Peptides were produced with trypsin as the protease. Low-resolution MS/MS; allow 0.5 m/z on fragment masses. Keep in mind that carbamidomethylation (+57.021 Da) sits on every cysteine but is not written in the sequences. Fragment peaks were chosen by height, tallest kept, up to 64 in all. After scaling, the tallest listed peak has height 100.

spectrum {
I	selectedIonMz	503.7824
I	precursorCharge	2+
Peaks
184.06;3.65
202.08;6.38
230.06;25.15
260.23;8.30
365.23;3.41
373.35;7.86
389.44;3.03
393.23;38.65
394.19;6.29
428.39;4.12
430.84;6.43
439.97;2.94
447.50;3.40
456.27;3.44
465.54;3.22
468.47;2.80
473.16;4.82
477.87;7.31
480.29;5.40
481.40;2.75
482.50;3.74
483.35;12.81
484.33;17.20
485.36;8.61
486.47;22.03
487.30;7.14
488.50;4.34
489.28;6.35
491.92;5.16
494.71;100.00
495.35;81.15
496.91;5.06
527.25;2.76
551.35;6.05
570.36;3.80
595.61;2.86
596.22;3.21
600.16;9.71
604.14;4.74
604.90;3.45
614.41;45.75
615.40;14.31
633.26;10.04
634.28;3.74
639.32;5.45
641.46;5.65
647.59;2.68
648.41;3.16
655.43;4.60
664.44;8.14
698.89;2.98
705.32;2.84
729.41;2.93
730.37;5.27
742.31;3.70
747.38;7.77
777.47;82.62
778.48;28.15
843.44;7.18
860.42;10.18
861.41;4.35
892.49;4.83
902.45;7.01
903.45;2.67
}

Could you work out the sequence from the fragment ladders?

Since the precursor at m/z 503.7824 has charge 2+, its neutral mass is 1005.550 Da.

y series, reading in from the C-terminus, initial value water plus a proton (19.018):
y2 260.23: +241.21 = a gap that fits K/Q + L/I (order open)
y3 373.35: +113.12 = L/I
y5 614.41: +241.06 = a gap that fits K/Q + L/I (order open)
y6 777.47: +163.06 = Y
y7 892.49: +115.02 = D
Subtract the last y ion from the whole peptide (MH+): 114.07 = N

For the b series, read from the N-terminus and start from a proton (1.007):
b2 230.06: +229.05 = a gap that fits D + N, or K/Q + T (order open)
b3 393.23: +163.17 = Y
b ion 747.38: +354.15 = a stretch that the mass alone does not identify
b ion 860.42: +113.04 = L/I
MH+ - H2O - last b ion: 128.13 = K/Q

These steps get as far as NDY<gap 241.06>LL(K/Q), leaving the gaps open. L is written for L/I.

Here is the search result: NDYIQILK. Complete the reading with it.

The gap of 241.06 is IQ, calculated 241.143.
Total: 1005.549 Da calculated, 1005.550 Da from the precursor.

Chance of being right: 99%
Peak labels: a2 202.08, b2 230.06, y2 260.23, a3 365.23, y3 373.35, b3 393.23, b3 iso1 394.19, y4-H2O 483.35, y4-NH3 484.33, b4-NH3 489.28, precursor-H2O²⁺ 494.71, y5 614.41, y5 iso1 615.40, b6-H2O 729.41, b6-NH3 730.37, b6 747.38, y6 777.47, y6 iso1 778.48, b7-NH3 843.44, b7 860.42, b7 iso1 861.41, y7 892.49